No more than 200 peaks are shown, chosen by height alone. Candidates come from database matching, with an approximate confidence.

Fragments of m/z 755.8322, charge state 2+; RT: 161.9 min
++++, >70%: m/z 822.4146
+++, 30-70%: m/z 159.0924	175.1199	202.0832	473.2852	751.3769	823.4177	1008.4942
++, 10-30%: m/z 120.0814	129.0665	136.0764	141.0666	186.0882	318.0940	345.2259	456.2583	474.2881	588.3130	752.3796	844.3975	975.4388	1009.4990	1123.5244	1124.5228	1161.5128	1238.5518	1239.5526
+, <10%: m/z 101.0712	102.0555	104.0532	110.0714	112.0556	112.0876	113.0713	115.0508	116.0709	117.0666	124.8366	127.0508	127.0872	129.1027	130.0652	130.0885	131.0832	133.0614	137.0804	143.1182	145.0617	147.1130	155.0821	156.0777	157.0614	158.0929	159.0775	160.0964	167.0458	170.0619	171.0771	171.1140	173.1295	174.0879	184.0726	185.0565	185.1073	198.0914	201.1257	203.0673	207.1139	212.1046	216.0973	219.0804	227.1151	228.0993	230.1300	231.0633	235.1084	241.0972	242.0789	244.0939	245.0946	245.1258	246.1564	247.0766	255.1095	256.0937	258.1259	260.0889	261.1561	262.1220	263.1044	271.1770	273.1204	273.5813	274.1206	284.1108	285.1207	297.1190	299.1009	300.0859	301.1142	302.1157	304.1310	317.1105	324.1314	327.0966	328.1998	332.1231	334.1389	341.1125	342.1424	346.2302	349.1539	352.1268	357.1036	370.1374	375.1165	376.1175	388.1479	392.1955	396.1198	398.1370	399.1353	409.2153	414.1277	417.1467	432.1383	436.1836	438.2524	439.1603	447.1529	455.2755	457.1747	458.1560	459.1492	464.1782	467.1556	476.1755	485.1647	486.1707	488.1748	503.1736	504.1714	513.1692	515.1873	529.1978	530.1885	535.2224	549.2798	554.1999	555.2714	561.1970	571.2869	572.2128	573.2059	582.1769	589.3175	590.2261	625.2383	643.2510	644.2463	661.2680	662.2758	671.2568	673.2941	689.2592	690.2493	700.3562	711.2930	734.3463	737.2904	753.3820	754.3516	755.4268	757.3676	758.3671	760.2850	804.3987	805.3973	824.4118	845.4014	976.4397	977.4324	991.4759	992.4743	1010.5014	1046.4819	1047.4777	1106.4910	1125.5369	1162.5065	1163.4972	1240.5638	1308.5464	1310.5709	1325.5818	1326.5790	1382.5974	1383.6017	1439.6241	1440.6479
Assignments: 822.4146 (y7) | 751.3769 (y6) | 473.2852 (y4) | 1008.4942 (y8) | 823.4177 (y7+i) | 175.1199 (y1) | 159.0924 (W immonium) | 202.0832 (int. GGS) | 588.3130 (y5) | 1123.5244 (y9) | 129.0665 (b2) | 1009.4990 (y8+i) | 186.0882 (b3) | 752.3796 (y6+i) | 1238.5518 (y10) | 1124.5228 (y9+i) | 136.0764 (Y immonium) | 345.2259 (y3) | 474.2881 (y4+i) | 1239.5526 (y10+i) | 318.0940 (int. SDD) | 456.2583 (y4-NH3) | 317.1105 (int. GGSD) | 375.1165 (int. GSDD) | 203.0673 (int. SD) | 388.1479 (b5) | 101.0712 (a2) | 145.0617 (int. GS) | 115.0508 (int. GG) | 370.1374 (b5-H2O) | 485.1647 (b6-H2O) | 185.0565 (int. SD-H2O) | 273.1204 (b4) | 242.0789 (int. GSD-H2O) | 260.0889 (int. GSD) | 503.1736 (b6) | 255.1095 (b4-H2O) | 589.3175 (y5+i) | 158.0929 (a3) | 245.1258 (a4) | 117.0666 (int. GS-CO) | 184.0726 (int. GGS-H2O) | 302.1157 (int. DW) | 328.1998 (y3-NH3) | 464.1782 (int. YDQG) | 1325.5818 (y11) | 274.1206 (int. DW-CO) | 1010.5014 (y8+2i) | 244.0939 (int. DQ) | 571.2869 (y5-NH3) | 235.1084 (int. AY) | 1382.5974 (y12) | 455.2755 (y4-H2O) | 127.0508 (int. GS-H2O) | 376.1175 (int. GSDD+i) | 301.1142 (int. DQG) | 1326.5790 (y11+i) | 258.1259 (int. WA) | 1308.5464 (y11-NH3) | 991.4759 (y8-NH3) | 112.0876 (R-NH3 immonium) | 300.0859 (int. SDD-H2O) | 160.0964 (W immonium+i) | 1383.6017 (y12+i) | 231.0633 (int. DD) | 734.3463 (y6-NH3) | 271.1770 (y2-NH3) | 1439.6241 (y13) | 804.3987 (y7-H2O) | 346.2302 (y3+i) | 171.1140 (int. GI) | 216.0973 (int. DQ-CO) | 689.2592 (b7) | 486.1707 (b6-H2O+i) | 753.3820 (y6+2i) | 207.1139 (int. AY-CO) | 504.1714 (int. SDDW) | 1106.4910 (y9-NH3) | 1240.5638 (y10+2i) | 230.1300 (int. WA-CO) | 137.0804 (Y immonium+i) | 992.4743 (y8-NH3+i) | 245.0946 (int. DQ+i) | 143.1182 (int. GI-CO)
Proposed peptide: AGGSDDWAYDQGIR (confidence 99%)
Modified residues: none; Chemical formula: C64H91N19O24; Error: +0.9 ppm; Neutral mass: 1509.650 Da; Specificity: one end was not made by the enzyme

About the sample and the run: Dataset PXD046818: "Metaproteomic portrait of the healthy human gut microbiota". Experimental condition: organism: human gut metagenome; material: feces; clinical group: healthy. Proteins were digested with trypsin. Measured on orbitrap (HCD).